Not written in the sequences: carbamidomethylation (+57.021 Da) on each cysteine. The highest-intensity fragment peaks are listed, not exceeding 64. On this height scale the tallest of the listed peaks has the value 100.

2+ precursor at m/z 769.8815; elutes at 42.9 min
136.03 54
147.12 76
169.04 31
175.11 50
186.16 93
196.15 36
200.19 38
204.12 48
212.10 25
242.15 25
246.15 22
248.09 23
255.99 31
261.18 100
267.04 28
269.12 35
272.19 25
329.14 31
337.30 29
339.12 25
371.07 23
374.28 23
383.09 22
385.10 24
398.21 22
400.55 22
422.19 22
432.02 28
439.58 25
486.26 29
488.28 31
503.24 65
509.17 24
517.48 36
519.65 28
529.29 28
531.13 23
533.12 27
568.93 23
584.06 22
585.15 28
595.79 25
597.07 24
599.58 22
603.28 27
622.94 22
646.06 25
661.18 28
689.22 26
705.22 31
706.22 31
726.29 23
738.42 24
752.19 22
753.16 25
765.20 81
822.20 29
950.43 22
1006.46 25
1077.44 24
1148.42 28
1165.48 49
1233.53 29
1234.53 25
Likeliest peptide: [+43.0058]-RSSEVYGQTNIGGK (prob. 80%)
Observed mass: 1537.748 Da
Ion assignments:
136.03: imm Y
147.12: y1
186.16: y2-H2O
200.19: b1
204.12: y2
261.18: y3
269.12: b2-H2O
374.28: y4
486.26: b4-NH3
488.28: y5
503.24: b4
950.43: b8
1165.48: y11 or b10

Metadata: Source species: Escherichia coli. Sample details: material: cells. Protease: trypsin. Measurements were performed with Orbitrap Fusion Lumos as the instrument. Fragments were measured at unit resolution, so match them within 0.5 m/z.